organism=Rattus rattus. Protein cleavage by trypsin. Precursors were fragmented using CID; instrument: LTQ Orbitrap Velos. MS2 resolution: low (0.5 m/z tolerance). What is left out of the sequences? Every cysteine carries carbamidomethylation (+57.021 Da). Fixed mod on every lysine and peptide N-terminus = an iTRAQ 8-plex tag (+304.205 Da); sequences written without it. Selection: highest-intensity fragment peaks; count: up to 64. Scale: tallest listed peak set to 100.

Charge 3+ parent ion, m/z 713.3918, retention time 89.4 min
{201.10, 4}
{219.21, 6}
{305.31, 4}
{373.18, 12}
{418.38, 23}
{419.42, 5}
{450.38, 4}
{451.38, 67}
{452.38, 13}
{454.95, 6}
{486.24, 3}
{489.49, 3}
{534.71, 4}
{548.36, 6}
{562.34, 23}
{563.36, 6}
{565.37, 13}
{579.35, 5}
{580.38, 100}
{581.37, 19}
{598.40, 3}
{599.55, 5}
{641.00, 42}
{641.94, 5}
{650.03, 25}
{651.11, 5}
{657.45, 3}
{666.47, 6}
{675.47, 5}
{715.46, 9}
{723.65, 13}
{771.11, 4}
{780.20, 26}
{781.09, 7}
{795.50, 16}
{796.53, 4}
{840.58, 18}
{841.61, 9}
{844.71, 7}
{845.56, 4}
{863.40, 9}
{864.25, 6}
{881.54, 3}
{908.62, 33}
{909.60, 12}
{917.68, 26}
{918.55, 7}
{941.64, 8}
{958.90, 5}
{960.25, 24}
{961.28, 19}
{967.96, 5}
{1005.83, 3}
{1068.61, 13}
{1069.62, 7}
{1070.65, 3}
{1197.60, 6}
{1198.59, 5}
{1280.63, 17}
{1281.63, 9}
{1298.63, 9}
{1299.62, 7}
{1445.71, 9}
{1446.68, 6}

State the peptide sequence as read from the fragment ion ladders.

Precursor m/z 713.3918, charge 3+, neutral mass 2137.154 Da.

y ladder from the C-terminus, baseline water + proton = 19.018:
y1 451.38: +432.36 = K(+304.21)
y2 580.38: +129.00 = E
y4 840.58: +260.20 = a gap (could be E + M, or F + L/I, or L/I + M(+15.99), or P + Y, in either order)
y5 941.64: +101.06 = T
The whole peptide (MH+) lies 1196.52 above the last y ion, matching an unassigned stretch

From a start of one proton (1.007), the b ions read from the N-terminal end:
b1 418.38: +417.37 = L/I with the terminal +304.21
b2 565.37: +146.99 = F
b3 666.47: +101.10 = T
b4 795.50: +129.03 = E
b5 908.62: +113.12 = L/I
b6 1068.61: +159.99 = C(+57.02)
b7 1197.60: +128.99 = E
b8 1298.63: +101.03 = T
b9 1445.71: +147.08 = F
Remainder from the last b ion to MH+ minus water: 674.44 = an unassigned stretch

From b 1445.71, y 580.38 and the neutral mass: 113.08 = L/I

The peptide matched here is IFTELCETFLEK; its mass is calculated as 2137.159 Da. Note that the steps do not separate L from I.

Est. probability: 99%
Peak identities: [(451.38, "y_1+"), (580.38, "y_2+"), (840.58, "y_4+"), (941.64, "y_5+"), (418.38, "b_1+"), (565.37, "b_2+"), (666.47, "b_3+"), (795.50, "b_4+"), (908.62, "b_5+"), (1068.61, "b_6+"), (1197.60, "b_7+"), (599.55, "b_7++"), (1298.63, "b_8+"), (650.03, "b_8++"), (1445.71, "b_9+"), (723.65, "b_9++"), (780.20, "b_10++"), (844.71, "b_11++"), (562.34, "y_2-H2O+"), (675.47, "y_3-H2O+"), (1280.63, "b_8-H2O+"), (641.00, "b_8-H2O++"), (771.11, "b_10-H2O++"), (419.42, "b_1+ M+1"), (452.38, "y_1+ M+1"), (581.37, "y_2+ M+1"), (796.53, "b_4+ M+1"), (841.61, "y_4+ M+1"), (909.60, "b_5+ M+1"), (1069.62, "b_6+ M+1"), (1198.59, "b_7+ M+1"), (1281.63, "b_8-H2O+ M+1"), (1299.62, "b_8+ M+1"), (1446.68, "b_9+ M+1")]